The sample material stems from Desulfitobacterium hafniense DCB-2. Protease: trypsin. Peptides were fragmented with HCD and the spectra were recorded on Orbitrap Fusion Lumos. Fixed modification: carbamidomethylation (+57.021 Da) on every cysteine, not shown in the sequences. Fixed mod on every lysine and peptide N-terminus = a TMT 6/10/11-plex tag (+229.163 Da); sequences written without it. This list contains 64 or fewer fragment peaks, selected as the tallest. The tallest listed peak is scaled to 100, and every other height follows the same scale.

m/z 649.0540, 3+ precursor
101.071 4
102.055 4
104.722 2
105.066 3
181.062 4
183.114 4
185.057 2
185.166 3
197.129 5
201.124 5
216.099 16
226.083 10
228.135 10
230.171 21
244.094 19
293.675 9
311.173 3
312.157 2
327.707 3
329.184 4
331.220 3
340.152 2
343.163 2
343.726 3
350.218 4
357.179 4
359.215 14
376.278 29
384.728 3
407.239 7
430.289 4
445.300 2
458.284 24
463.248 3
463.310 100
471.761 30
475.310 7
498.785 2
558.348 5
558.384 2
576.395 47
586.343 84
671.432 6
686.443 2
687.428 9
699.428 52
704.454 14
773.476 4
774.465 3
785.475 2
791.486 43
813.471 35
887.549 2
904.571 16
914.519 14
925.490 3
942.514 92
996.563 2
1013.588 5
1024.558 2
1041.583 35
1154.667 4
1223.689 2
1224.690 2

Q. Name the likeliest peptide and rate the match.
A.
  EVQINEVISQLSK (prob. 0.99)

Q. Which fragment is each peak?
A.
y1+	376.278
y2+	463.310
y3+	576.395
y4+	704.454
y5+	791.486
y6+	904.571
b1+	359.215
b2+	458.284
b3+	586.343
b4+	699.428
b5+	813.471
b6+	942.514
b7+	1041.583
b8+	1154.667
y2-H2O+	445.300
y3-H2O+	558.384
y4-H2O+	686.443
y4-NH3+	687.428
y4-H2O++	343.726
y5-H2O+	773.476
y5-NH3+	774.465
y6-NH3+	887.549
b6-NH3+	925.490
b7-NH3+	1024.558
b9-H2O+	1223.689
a1+	331.220
a2+	430.289
a3+	558.348
a4+	671.432
a5+	785.475
a6+	914.519
a7+	1013.588
int IS-H2O	183.114
int IS	201.124
int SQ	216.099
int NE-H2O	226.083
int VQ	228.135
int NE	244.094
int ISQ-H2O	311.173
int ISQ	329.184
int NEV	343.163
int INE	357.179
imm. Q	101.071
imm. E	102.055
intact tag	230.171
b9-H2O+ isotope	1224.690

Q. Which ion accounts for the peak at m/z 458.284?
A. The identity of the m/z 458.284 peak is b2+: the first 2 residues (EV), charge 1+.

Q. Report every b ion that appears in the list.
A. b1, b2, b3, b4, b5, b6, b7 and b8.